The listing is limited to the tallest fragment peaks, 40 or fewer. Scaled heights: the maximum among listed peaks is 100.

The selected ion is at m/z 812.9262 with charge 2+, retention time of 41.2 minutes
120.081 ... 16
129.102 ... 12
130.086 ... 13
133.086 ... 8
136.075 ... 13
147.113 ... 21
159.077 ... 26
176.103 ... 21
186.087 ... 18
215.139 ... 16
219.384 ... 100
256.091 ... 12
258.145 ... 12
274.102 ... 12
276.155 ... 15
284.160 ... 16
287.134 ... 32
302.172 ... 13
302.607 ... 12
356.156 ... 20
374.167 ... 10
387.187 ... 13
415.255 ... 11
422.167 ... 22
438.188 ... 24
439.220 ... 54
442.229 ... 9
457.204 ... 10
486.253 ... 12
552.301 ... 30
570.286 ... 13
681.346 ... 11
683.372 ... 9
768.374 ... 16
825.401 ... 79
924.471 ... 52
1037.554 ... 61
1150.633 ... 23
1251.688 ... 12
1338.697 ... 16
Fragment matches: y7 at 825.401; y9 at 1037.554; y3 at 439.220; y8 at 924.471; b3 at 287.134; y4 at 552.301; b2 at 159.077; y10 at 1150.633; y1 at 147.113; b4-H2O at 356.156; internal GQ at 186.087; y6 at 768.374; internal TI at 215.139; y12 at 1338.697; internal STI-H2O at 284.160; y2 at 276.155; internal GSEI at 387.187; y1-NH3 at 130.086; imm Y at 136.075; internal STI at 302.172; b6-H2O at 570.286; y2-H2O at 258.145; internal GSE at 274.102; y11 at 1251.688; y1-H2O at 129.102; internal GSE-H2O at 256.091; internal STIL at 415.255; y5 at 681.346; b5-H2O at 457.204; b4 at 374.167; b7-H2O at 683.372
Suggested sequence: TGQSTILVGSEIYEK (confidence 99%)
PTMs: none | Chemical formula: C71H117N17O26 | Precursor mass error: +1.4 ppm | Bond coverage: 13 of 14 | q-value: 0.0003 | Organism: Saccharomyces cerevisiae | Neutral mass: 1623.838 Da | Order taken from the database: T1-G2

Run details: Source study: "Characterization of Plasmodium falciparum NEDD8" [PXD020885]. The origin of the sample is Saccharomyces cerevisiae. Sample conditions: strain: BY4741; material: anti-HA immunoprecipitate of cell lysate; genotype: rub1 deletion expressing HA-tagged yeast Rub1; treatment: anti-HA immunoprecipitation; medium: YPD; extract: in-gel tryptic digest. Proteins were proteolysed with trypsin. Note that the data were acquired on Q Exactive HF with HCD fragmentation.